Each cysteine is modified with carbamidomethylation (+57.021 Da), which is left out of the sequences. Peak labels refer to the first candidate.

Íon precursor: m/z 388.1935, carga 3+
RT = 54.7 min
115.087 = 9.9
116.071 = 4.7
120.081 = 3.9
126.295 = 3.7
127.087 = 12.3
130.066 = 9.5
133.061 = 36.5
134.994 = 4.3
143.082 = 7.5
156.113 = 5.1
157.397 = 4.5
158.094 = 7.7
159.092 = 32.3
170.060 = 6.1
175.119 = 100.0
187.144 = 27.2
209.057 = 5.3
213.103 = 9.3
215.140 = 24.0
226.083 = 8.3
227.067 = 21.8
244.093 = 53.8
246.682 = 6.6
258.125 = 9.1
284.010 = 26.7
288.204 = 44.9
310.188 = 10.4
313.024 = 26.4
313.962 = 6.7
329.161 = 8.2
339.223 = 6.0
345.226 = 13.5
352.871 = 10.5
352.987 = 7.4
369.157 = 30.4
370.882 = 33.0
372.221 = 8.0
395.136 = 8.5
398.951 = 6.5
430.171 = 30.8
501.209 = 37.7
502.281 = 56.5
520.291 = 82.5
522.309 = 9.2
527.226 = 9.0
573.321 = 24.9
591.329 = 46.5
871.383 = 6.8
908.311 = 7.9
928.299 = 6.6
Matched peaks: 175.119 is y1 +R, 288.204 is y2 +L, 520.291 is y4 +MT, 591.329 is y5 +A, 244.093 is b2 +DQ, 430.171 is b3 +W, 501.209 is b4 +A, 158.094 is y1-NH3, 372.221 is y3-NH3, 502.281 is y4-H2O, 573.321 is y5-H2O, 226.083 is b2-H2O, 227.067 is b2-NH3, 115.087 is int AA-CO, 143.082 is int AA, 187.144 is int TL-CO, 215.140 is int TL, 258.125 is int WA, 329.161 is int WAA, 159.092 is immonium W
Candidate: DQWAAAMTLR
Assignment confidence: 0.99
Competing matches: none
Elemental formula: C50H79N15O15S
Monoisotopic mass: 1161.5601 Da
Error: -1.2 ppm
Bond coverage: 7 of 9
Protein match: Ubiquitin-conjugating enzyme E2 K (UBE2K, P61086)
Protein positions: 98-107
Organism: Homo sapiens
Measured neutral mass: 1161.559 Da

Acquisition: Taxonomy: Homo sapiens. The proteins were cleaved with trypsin. Method used for fragmentation: HCD.